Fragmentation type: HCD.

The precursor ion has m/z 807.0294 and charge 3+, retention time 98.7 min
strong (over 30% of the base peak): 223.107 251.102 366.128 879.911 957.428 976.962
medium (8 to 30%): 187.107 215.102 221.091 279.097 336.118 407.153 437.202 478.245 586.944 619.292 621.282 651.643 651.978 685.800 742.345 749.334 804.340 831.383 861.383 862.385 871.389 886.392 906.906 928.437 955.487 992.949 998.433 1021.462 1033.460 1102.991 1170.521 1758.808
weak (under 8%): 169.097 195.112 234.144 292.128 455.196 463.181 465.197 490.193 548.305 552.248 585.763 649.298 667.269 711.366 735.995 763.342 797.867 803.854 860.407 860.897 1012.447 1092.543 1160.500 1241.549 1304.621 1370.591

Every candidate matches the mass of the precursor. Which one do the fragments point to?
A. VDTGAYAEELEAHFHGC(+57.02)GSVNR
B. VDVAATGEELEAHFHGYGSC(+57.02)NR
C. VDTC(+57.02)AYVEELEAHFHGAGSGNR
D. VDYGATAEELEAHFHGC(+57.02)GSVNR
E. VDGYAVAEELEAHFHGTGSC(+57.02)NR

D
Matched b and y ion counts: 15 for A, 3 for B, 3 for C, 18 for D and 5 for E.

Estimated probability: 0.99
Fragment assignments: a2 = 187.107, b2 = 215.102, int. YGA = 292.128, int. DYG = 336.118, int. DYGA = 407.153, y10 2+ = 585.763, y11 2+ = 621.282, y12 2+ = 685.800, y13 2+ = 742.345, y7 = 749.334, y14-H2O 2+ = 797.867, y15-H2O 2+ = 862.385, y15 2+ = 871.389, y8 = 886.392, y16 2+ = 906.906, y17 2+ = 957.428, y18 2+ = 992.949, y19-H2O 2+ = 1012.447, y19 2+ = 1021.462, y9 = 1033.460, y20 2+ = 1102.991, y21 2+ = 1160.500, y10 = 1170.521, y11 = 1241.549, y12 = 1370.591